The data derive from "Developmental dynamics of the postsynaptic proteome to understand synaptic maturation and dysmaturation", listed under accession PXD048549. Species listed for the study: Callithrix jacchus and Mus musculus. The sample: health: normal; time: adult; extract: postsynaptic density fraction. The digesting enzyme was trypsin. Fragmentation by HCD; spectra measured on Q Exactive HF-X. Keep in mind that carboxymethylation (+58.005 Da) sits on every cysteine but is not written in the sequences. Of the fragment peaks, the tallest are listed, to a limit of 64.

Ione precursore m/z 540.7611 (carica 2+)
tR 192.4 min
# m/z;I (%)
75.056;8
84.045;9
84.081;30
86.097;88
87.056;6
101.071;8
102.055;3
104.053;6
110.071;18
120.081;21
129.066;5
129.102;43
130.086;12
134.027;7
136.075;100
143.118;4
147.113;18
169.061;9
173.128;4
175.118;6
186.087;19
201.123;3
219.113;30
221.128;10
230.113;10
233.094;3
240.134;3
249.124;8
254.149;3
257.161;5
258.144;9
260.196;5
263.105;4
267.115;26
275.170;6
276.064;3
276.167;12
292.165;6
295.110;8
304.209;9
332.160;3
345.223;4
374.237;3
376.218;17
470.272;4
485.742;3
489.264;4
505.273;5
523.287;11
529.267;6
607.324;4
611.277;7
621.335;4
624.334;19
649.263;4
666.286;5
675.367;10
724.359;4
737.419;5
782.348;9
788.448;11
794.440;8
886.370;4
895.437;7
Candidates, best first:
  GQLCFEGLR (99%)
Theoretical neutral mass: 1079.5070 Da; Bond coverage: 5 of 8; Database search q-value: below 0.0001; Observed mass: 1079.508 Da; Residues the ladder does not order: G1-Q2, F5-E6, G7-L8
Assigned peaks: 175.118 is y1, 345.223 is y3, 621.335 is y5, 782.348 is y6, 895.437 is y7, 186.087 is b2, 169.061 is b2-NH3, 84.045 is imm(E-H2O), 86.097 is imm(L/I), 101.071 is imm(Q), 102.055 is imm(E), 120.081 is imm(F)